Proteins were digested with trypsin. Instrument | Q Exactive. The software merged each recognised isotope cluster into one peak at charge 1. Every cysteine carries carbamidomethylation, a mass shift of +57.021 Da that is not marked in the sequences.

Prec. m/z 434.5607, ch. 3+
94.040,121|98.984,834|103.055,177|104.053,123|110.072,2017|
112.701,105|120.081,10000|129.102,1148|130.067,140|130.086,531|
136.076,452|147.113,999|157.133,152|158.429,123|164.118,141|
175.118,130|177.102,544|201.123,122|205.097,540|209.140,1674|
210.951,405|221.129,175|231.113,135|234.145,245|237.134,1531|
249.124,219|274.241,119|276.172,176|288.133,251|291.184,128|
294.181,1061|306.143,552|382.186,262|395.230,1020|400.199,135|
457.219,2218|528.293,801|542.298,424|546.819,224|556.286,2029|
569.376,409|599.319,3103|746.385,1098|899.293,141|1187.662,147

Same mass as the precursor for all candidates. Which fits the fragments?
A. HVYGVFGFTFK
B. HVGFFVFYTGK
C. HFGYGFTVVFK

A
Count the b and y ions that match: 10 for A, 2 for B and 2 for C.

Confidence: confident, 99%
Annotation:
m/z 110.072: H immonium
m/z 120.081: F immonium
m/z 129.102: y1-H2O
m/z 130.086: y1-NH3
m/z 136.076: Y immonium
m/z 147.113: y1
m/z 177.102: FG-CO internal
m/z 205.097: FG internal
m/z 209.140: a2
m/z 221.129: FT-CO internal
m/z 231.113: FT-H2O internal
m/z 237.134: b2
m/z 249.124: FT internal
m/z 276.172: y2-H2O
m/z 288.133: GFT-H2O internal
m/z 294.181: y2
m/z 306.143: GFT internal
m/z 382.186: b3-H2O
m/z 395.230: y3
m/z 400.199: b3
m/z 457.219: b4
m/z 528.293: a5
m/z 542.298: y4
m/z 556.286: b5
m/z 599.319: y5
m/z 746.385: y6